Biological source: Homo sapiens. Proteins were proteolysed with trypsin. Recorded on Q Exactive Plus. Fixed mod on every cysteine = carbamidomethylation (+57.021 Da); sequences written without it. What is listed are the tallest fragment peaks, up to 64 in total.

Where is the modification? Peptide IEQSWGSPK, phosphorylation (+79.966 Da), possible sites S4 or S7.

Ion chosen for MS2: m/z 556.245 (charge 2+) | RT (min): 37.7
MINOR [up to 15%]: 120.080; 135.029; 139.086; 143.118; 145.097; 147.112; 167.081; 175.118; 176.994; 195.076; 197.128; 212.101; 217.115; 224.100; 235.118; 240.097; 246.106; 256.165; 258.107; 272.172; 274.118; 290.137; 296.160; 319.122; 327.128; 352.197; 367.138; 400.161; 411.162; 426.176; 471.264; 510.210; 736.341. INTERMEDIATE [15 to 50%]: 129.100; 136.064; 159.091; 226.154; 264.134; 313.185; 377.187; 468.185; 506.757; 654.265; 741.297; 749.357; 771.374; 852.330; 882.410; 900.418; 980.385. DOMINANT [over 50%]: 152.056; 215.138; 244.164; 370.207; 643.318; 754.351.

Ion evidence (y3 at 411.162, y4 at 468.185 and y5 at 654.265) fits S7, not S4. The site of modification is S7; the peptide is IEQSWGS[Phospho]PK.

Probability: 0.99
Peak assignments:
mz,ion
215.14,a2
370.21,y4-H3PO4
643.32,y6-H3PO4
244.16,y2
900.42,y8-H3PO4
771.37,y7-H3PO4
852.33,y7-NH3
741.30,y6
468.19,y4
980.39,y8-H2O
226.15,y2-H2O
313.19,y3-H3PO4
159.09,imm. W
654.27,y5
240.10,internal-EQ-H2O
426.18,y7-H2O²⁺
147.11,y1
274.12,internal-SW
411.16,y3
258.11,internal-EQ
319.12,y5-NH3²⁺